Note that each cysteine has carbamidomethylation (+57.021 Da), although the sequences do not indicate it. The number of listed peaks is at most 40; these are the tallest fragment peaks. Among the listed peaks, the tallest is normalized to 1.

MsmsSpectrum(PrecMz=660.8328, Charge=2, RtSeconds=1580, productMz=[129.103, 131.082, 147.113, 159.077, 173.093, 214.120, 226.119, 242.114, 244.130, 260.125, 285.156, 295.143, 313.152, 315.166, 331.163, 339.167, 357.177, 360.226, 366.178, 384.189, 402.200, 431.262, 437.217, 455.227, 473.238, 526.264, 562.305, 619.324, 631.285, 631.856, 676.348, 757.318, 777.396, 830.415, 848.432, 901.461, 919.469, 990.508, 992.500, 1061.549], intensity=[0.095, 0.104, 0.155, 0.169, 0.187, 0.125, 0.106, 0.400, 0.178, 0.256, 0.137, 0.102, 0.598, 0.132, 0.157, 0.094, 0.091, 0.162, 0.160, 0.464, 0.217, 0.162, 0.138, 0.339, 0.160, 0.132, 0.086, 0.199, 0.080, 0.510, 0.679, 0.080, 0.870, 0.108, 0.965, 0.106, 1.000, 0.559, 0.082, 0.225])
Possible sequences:
1. SATAAAATGGMANVK: very high, 99%
Molecular formula: C53H93N17O20S | Calculated monoisotopic mass: 1319.6503 Da | Intensity explained: 87% | Cleavages seen: 12 of 14 | From protein: DNA repair protein complementing XP-A cells (XPA, P23025) | Protein positions: 49-63 | Observed mass: 1319.651 Da | Residues whose order the peaks leave open: S1-A2, N13-V14
Explained peaks: 129.103 -> y1-H2O, 131.082 -> a2, 147.113 -> y1, 159.077 -> b2, 173.093 -> int(AT), 214.120 -> int(NV), 226.119 -> int(ATA-H2O), 242.114 -> b3-H2O, 244.130 -> int(ATA), 260.125 -> b3, 285.156 -> int(ANV), 313.152 -> b4-H2O, 315.166 -> int(ATAA), 331.163 -> b4, 360.226 -> y3, 384.189 -> b5-H2O, 402.200 -> b5, 431.262 -> y4, 455.227 -> b6-H2O, 473.238 -> b6, 526.264 -> b7-H2O, 562.305 -> y5, 619.324 -> y6, 676.348 -> y7, 777.396 -> y8, 830.415 -> y9-H2O, 848.432 -> y9, 901.461 -> y10-H2O, 919.469 -> y10, 990.508 -> y11, 1061.549 -> y12

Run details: Taxonomy: Homo sapiens. Tandem mass spectra were obtained by HCD.